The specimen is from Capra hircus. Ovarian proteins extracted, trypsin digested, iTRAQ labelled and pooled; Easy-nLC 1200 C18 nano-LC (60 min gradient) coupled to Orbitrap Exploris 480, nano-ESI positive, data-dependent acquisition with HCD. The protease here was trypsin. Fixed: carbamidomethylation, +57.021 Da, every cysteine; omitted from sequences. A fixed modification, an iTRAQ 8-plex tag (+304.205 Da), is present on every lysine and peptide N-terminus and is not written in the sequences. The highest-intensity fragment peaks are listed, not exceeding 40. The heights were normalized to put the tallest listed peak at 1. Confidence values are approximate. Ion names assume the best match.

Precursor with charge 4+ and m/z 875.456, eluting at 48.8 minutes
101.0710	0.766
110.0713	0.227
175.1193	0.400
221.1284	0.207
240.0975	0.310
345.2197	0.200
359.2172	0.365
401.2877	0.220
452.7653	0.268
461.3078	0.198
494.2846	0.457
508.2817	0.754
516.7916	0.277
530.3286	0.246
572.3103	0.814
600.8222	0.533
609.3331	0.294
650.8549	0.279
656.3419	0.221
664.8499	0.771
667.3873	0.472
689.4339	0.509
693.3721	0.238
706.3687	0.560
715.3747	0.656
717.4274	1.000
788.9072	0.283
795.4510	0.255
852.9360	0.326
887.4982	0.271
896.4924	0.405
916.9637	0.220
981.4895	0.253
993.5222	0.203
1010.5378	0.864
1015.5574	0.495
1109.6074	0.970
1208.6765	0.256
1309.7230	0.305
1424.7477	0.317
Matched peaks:
* 101.0710 = imm. Q
* 110.0713 = imm. H
* 175.1193 = y1
* 359.2172 = b5++
* 401.2877 = y3
* 461.3078 = b1
* 508.2817 = b8++
* 530.3286 = y4
* 572.3103 = b9++
* 600.8222 = b10++
* 656.3419 = b11-NH3++
* 664.8499 = b11++
* 667.3873 = y5
* 689.4339 = a5
* 706.3687 = b12-H2O++
* 715.3747 = b12++
* 717.4274 = b5
* 788.9072 = b13++
* 795.4510 = y6
* 852.9360 = b14++
* 887.4982 = b7
* 896.4924 = y7
* 916.9637 = b15++
* 981.4895 = b16++
* 993.5222 = y8-NH3
* 1010.5378 = y8
* 1015.5574 = b8
* 1109.6074 = y9
* 1208.6765 = y10
* 1309.7230 = y11
* 1424.7477 = y12
Candidate: RGAGAP(+15.99)GQQGQTFQQELDTVVNTQHEILR [leaning]